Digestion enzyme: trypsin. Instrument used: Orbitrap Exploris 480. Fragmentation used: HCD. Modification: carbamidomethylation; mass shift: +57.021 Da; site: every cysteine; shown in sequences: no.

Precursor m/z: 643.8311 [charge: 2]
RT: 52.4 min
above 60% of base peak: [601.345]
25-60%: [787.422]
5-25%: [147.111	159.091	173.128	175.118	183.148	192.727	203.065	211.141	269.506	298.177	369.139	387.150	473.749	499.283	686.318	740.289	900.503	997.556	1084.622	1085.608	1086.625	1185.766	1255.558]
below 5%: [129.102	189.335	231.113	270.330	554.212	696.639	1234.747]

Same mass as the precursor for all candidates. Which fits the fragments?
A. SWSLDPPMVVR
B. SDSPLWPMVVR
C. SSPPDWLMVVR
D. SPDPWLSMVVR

SDSPLWPMVVR, labeled B.

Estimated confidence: 0.99
Assigned peaks:
601.345: y5
787.422: y6
900.503: y7
183.148: PL-CO internal
211.141: PL internal
159.091: W immonium
997.556: y8
369.139: b4-H2O
203.065: b2
499.283: y8^2
686.318: b6
175.118: y1
387.150: b4
231.113: MV internal